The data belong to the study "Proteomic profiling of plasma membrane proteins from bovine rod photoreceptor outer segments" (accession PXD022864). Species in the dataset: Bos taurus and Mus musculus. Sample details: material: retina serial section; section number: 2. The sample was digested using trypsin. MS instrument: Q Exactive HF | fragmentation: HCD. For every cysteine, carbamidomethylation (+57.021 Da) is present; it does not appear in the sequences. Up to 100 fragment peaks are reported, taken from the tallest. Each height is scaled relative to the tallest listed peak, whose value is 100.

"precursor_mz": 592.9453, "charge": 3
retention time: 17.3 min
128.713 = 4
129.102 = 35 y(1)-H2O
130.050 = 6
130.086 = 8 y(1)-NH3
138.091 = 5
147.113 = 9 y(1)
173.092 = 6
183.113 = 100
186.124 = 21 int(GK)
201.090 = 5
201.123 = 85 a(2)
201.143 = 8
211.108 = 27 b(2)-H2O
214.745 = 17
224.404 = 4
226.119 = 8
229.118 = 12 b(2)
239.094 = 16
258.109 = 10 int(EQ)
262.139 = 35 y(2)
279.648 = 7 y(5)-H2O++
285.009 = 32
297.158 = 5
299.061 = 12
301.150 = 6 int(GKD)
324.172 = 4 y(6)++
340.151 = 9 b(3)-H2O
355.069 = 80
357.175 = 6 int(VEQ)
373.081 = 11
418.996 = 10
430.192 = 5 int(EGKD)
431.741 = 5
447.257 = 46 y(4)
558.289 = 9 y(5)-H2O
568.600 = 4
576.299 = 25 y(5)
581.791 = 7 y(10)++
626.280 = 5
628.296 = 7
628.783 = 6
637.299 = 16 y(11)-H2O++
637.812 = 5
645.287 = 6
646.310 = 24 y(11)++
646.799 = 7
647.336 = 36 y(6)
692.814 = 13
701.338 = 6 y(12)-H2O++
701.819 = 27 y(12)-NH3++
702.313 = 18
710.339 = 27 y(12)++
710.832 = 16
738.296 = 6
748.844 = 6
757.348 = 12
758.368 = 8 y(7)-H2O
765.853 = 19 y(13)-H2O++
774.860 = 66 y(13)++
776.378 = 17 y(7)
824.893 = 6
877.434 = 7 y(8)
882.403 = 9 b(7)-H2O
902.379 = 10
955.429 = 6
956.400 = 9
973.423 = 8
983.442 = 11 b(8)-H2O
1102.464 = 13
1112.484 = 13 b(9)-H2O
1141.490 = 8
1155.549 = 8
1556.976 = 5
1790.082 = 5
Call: EVEQERETEAEGKDK
Estimated confidence: 99%
Monoisotopic mass: 1775.8174 Da
Error: -1.8 ppm
Share of listed intensity explained: 55%
Cleavages seen: 11 of 14
Protein's organism: Mus musculus
Order taken from the database: E1-V2, R6-E7, G12-K13